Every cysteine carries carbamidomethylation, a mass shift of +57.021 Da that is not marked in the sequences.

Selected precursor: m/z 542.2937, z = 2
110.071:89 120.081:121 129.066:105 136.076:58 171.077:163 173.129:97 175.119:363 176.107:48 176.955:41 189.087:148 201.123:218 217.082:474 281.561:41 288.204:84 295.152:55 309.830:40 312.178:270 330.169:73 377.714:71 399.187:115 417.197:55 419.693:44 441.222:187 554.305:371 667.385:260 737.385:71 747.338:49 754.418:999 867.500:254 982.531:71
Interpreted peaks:
m/z 175.119: y1 +R
m/z 312.178: y2 +H
m/z 441.222: y3 +E
m/z 554.305: y4 +L
m/z 667.385: y5 +L
m/z 754.418: y6 +S
m/z 377.714: y6++
m/z 867.500: y7 +I
m/z 982.531: y8 +D
m/z 217.082: b2 +TD
m/z 330.169: b3 +I
m/z 417.197: b4 +S
m/z 295.152: y2-NH3
m/z 399.187: b4-H2O
m/z 189.087: a2
m/z 173.129: int IS-CO
m/z 201.123: int IS
m/z 110.071: immonium H
First choice: TDISLLEHR, confident
Chemical formula: C46H78N14O16 | Calculated mass: 1082.5720 Da | Precursor error: +0.8 ppm | Matched intensity: 83% | Cleavages seen: 8 of 8 | Source protein: Uromodulin (UMOD, P07911) | Species: Homo sapiens | Precursor neutral mass: 1082.573 Da | Stretches of unproven order: none

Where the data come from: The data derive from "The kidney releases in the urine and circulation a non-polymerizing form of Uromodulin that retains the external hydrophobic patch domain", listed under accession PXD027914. Derived from Homo sapiens. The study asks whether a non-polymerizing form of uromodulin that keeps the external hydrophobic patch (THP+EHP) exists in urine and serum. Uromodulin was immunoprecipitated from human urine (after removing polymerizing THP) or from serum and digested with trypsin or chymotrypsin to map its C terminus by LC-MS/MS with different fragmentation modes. The sample: material: urine; method: Orbitrap Exploris 480, FAIMS 3 compensation voltages, 180 min gradient. Cleaved with trypsin. Which fragmentation method? HCD.